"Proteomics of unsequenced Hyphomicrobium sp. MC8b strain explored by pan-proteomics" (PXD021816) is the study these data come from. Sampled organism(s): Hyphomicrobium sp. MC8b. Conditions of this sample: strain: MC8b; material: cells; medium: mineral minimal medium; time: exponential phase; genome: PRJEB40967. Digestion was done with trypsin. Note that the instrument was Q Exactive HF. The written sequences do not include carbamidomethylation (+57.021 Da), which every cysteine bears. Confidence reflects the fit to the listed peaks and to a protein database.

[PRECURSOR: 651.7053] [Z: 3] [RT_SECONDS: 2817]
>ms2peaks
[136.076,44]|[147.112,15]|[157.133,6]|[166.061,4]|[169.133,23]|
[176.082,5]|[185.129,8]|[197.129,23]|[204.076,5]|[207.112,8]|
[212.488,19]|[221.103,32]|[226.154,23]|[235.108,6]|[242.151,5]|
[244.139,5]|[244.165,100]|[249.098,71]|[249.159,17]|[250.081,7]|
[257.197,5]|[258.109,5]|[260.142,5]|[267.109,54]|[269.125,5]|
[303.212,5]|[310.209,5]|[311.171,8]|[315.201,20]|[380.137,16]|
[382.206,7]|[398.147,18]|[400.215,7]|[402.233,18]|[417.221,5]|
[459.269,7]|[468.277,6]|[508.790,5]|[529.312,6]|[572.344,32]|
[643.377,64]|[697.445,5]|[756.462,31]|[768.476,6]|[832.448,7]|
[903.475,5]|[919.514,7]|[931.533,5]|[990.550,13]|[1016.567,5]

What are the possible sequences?
EHMKKPVIAYIAGLSAPK
Confidence in the match: 99%
Not ruled out: -

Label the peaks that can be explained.
y1+ 147.11, y2+ 244.17, y3+ 315.20, y4+ 402.23, y6+ 572.34, y7+ 643.38, y8+ 756.46, y9+ 919.51, y10+ 990.55, b2+ 267.11, b3+ 398.15, y2-H2O+ 226.15, y5-H2O++ 249.16, b2-H2O+ 249.10, b3-H2O+ 380.14, b7-H2O+ 832.45, b7-NH3++ 417.22, b9-H2O+ 1016.57, b9-H2O++ 508.79, internal IA-CO 157.13, internal PV-CO 169.13, internal IA 185.13, internal PV 197.13, internal AY-CO 207.11, internal AY 235.11, internal IAG 242.15, internal KK 257.20, internal MK 260.14, internal PVI 310.21, Y immonium 136.08

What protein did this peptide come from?
Succinate--CoA ligase [ADP-forming] subunit alpha (sucD, A0A1I7NRM8, Hyphomicrobium facile), residues 228 to 245; it is shared, with other genes numbering 1.